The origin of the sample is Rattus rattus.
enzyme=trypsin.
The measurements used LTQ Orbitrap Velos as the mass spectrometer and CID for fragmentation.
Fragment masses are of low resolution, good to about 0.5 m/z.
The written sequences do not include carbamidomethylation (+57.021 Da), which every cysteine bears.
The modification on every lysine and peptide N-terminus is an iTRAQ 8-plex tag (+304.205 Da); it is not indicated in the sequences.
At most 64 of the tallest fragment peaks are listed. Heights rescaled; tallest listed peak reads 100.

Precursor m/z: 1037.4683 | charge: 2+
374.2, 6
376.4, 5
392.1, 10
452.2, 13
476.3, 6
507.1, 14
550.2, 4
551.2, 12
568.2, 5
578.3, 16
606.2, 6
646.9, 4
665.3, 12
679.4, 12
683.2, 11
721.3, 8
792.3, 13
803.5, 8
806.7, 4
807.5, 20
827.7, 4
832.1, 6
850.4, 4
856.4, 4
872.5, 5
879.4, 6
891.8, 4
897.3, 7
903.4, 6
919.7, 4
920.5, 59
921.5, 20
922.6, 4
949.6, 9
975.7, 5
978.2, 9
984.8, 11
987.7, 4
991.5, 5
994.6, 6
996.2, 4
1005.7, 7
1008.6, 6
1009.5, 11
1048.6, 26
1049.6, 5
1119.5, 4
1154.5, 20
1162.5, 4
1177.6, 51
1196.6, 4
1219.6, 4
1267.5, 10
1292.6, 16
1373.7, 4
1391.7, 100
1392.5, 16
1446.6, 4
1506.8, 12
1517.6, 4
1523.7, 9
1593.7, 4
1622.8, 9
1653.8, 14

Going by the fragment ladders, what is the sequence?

The precursor's neutral mass is 2072.922 Da, given m/z 1037.4683 and charge 2+.

From the C-terminus, the y series, with water plus one proton (19.018) as its origin:
y? 568.2: +549.2 = residues left unassigned
y? 683.2: +115.0 = D
y? 897.3: +214.1 = perhaps D + V, or L/I + T (order unknown)
y? 1154.5: +257.2 = perhaps A + W, or C(+57.02) + P, or E + Q, or R + T (order unknown)
y? 1267.5: +113.0 = L/I
y? 1523.7: +256.2 = a mass that would fit Q + Q
y? 1622.8: +99.1 = V
Step from the final y ion to the whole peptide (MH+): 451.1 = a mass that would fit F, or M(+15.99), after taking off the terminal +304.21

b-ion ladder, read starting at the N-terminus, from a single proton (1.007):
b1 452.2: +451.2 = a mass that would fit F, or M(+15.99), after taking off the terminal +304.21
b2 551.2: +99.0 = V
b3 679.4: +128.2 = Q
b4 807.5: +128.1 = Q
b5 920.5: +113.0 = L/I
b6 1048.6: +128.1 = Q
b7 1177.6: +129.0 = E
b8 1292.6: +115.0 = D
b9 1391.7: +99.1 = V
b10 1506.8: +115.1 = D
b11 1653.8: +147.0 = a mass that would fit F, or M(+15.99)
Last b ion to whole peptide (MH+, less water): 402.1 = residues left unassigned

These steps get as far as [451.2 Da]VQQLQEDVD[147.0 Da][402.1 Da], leaving the gaps open. Read L as L or I.

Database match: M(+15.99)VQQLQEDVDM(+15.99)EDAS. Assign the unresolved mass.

Gap 451.2 -> (+304.21)-M(+15.99) (451.241)
Gap 147.0 -> M(+15.99) (147.035)
Gap 402.1 -> EDAS (402.139)
Total: 2072.919 Da calculated, 2072.922 Da from the precursor.

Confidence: very strong, 99%
Interpreted peaks:
452.2  b1
550.2  y5-H2O
551.2  b2
568.2  y5
665.3  y6-H2O
679.4  b3
683.2  y6
807.5  b4
879.4  y8-H2O
897.3  y8
903.4  b5-NH3
920.5  b5
921.5  b5 iso1
1048.6  b6
1049.6  b6 iso1
1154.5  y10
1177.6  b7
1267.5  y11
1292.6  b8
1373.7  b9-H2O
1391.7  b9
1506.8  b10
1523.7  y13
1622.8  y14
1653.8  b11